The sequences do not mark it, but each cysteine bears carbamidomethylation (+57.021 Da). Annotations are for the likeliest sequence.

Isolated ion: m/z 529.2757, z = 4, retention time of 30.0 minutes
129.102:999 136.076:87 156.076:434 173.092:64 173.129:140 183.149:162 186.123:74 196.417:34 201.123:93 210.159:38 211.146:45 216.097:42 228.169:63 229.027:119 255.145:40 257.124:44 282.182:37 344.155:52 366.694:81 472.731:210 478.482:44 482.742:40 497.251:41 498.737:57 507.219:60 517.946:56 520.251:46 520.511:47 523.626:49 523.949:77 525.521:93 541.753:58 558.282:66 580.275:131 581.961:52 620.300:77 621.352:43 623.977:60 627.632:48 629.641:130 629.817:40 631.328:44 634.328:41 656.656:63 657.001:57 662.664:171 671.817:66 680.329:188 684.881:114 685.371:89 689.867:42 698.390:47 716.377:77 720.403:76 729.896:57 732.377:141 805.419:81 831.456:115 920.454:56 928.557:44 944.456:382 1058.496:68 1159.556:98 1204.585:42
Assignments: 156.08 = y1 +H, 257.12 = y2 +T, 344.16 = y3 +S, 507.22 = y4 +Y, 620.30 = y5 +L, 805.42 = y7 +GK, 920.45 = y8 +D, 629.64 = y16^3, 662.66 = y17^3 +V, 497.25 = y17^4, 228.17 = b2 +KV, 520.25 = y9-H2O^2, 210.16 = b2-H2O, 211.15 = b2-NH3, 136.08 = immonium Y
ID: KVLYRPDGQHDGKLYSTH (99%)
Modified residues: none | Calculated mass: 2113.0705 Da | Precursor mass error: +1.5 ppm | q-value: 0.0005 | Protein: Contactin-1 (CNTN1, Q12860) | Protein positions: 941-958 | Organism: Homo sapiens | Observed mass: 2113.074 Da | Residues whose order the peaks leave open: L3-H10, G12-K13
Probable second peptide in the scan: KVTVTNPDTGRYVH [z=3] - 255.15 = y2, 631.33 = y5, 732.38 = y6, 944.46 = y8, 1058.50 = y9

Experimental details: Sample species: Homo sapiens. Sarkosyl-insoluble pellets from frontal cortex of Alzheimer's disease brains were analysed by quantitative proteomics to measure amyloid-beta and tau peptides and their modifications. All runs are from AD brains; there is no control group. Experimental condition: material: frontal cortex; clinical group: Alzheimer's disease. Peptides were generated by digestion with Lys-N. Acquired on Orbitrap Eclipse with HCD.